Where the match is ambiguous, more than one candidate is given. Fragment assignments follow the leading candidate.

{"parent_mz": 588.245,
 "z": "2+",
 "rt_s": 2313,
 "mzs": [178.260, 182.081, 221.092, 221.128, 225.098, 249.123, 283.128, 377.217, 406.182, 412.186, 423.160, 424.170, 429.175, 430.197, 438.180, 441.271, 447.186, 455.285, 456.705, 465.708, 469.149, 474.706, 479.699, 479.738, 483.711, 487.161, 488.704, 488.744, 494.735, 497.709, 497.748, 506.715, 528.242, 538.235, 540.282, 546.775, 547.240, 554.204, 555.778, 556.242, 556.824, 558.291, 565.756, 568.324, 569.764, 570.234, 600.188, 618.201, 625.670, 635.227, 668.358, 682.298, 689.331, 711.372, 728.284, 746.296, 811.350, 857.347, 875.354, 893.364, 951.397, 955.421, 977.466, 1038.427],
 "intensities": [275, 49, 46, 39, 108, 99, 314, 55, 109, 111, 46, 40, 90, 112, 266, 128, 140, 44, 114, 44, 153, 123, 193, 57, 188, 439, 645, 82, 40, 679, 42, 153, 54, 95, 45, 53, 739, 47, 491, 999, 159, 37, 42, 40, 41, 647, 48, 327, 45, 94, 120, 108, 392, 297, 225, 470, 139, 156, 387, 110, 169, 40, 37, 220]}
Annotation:
182.081,y1 +Y
283.128,y2 +T
430.197,y3 +F
558.291,y4 +K
689.331,y5 +M
951.397,y7 +M(ox)D
1038.427,y8 +S
225.098,b2 +HS
487.161,b4 +M(ox)D
618.201,b5 +M
746.296,b6 +K
893.364,b7 +F
447.186,b7^2
497.709,b8^2 +T
412.186,y3-H2O
540.282,y4-H2O
423.160,b4-CH4SO
469.149,b4-H2O
554.204,b5-CH4SO
600.188,b5-H2O
682.298,b6-CH4SO
728.284,b6-H2O
875.354,b7-H2O
438.180,b7-H2O^2
488.704,b8-H2O^2
221.128,internal-FT-CO
249.123,internal-FT
377.217,internal-KFT
Suggested sequence: HSM(ox)DMKFTY (confidence 99%)
Calculated monoisotopic mass: 1174.4787 Da | Organism: Homo sapiens | Order not fixed by the main ion series: M3-D4

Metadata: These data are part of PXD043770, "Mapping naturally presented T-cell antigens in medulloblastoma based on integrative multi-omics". Derived from Homo sapiens. Tissue lysed in CHAPS buffer; HLA-I (W6/32) and HLA-II (Tü39/L243) immunoaffinity purification, TFA elution, ultrafiltration; some ZipTip C18 desalted, others direct injection; label-free DDA on Orbitrap Fusion Lumos. Recorded for this sample: material: brain tumor tissue; clinical group: medulloblastoma; extract: HLA class I immunoprecipitation (W6/32). The peptides were analyzed without enzymatic digestion. The fragmentation method was CID, and the measurements were made on Orbitrap Fusion Lumos.